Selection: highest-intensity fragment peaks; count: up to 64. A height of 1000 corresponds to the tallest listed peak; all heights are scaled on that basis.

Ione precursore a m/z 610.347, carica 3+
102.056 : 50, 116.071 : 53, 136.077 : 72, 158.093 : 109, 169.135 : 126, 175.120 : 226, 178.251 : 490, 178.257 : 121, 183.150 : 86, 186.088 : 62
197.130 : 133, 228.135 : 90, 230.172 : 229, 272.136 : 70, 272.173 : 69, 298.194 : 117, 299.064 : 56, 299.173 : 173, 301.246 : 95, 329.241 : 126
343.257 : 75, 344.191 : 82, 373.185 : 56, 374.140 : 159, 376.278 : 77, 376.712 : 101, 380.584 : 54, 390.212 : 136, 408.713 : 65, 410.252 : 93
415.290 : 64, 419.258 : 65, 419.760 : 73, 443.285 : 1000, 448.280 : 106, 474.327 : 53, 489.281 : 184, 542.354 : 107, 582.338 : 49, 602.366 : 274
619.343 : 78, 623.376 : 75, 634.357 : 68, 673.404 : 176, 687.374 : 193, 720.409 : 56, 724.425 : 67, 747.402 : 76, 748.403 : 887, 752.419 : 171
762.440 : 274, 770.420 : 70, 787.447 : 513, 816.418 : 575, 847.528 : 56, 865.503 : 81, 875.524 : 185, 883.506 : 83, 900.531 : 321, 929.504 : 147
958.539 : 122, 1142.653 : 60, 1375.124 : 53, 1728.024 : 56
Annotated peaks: 175.120 y1; 390.212 y3; 489.281 y4; 602.366 y5; 673.404 y6; 787.447 y7; 900.531 y8; 1142.653 y10; 329.241 b1; 443.285 b2; 687.374 b4; 816.418 b5; 929.504 b6; 158.093 y1-NH3; 272.136 y2-NH3; 373.185 y3-NH3; 770.420 y7-NH3; 883.506 y8-NH3; 623.376 b4-CH4SO; 752.419 b5-CH4SO; 865.503 b6-CH4SO; 301.246 a1; 415.290 a2; 186.088 internal NA; 228.135 internal IN; 299.173 internal INA; 374.140 internal PM(ox)E; 102.056 Imm-E; 230.172 tag ion
Possible identities: {"(tmt)-VNPM(ox)EIINALVTNR": 0.99}
PTMs: a TMT 6/10/11-plex tag on the N-terminus and oxidation on M4 | Chemical formula: C76[13C]4H138N21[15N]O24S | Bond coverage: 11 of 13 | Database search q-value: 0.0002 | Source protein: PAS modulated sigma54 specific transcriptional regulator, Fis family (Dhaf_2509, B8FUC3) | Protein positions: 346-359 | Precursor neutral mass: 1828.019 Da | Order not fixed by the main ion series: P3-M4, T12-N13

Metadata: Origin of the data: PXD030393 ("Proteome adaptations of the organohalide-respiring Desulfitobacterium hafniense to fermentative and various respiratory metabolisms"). Sample: Desulfitobacterium hafniense DCB-2. Recorded for this sample: strain: DCB-2; material: cells; extract: OFF-Gel peptide fraction; fraction: 07. Protein cleavage by trypsin. Recorded with HCD fragmentation (instrument: Orbitrap Fusion Lumos).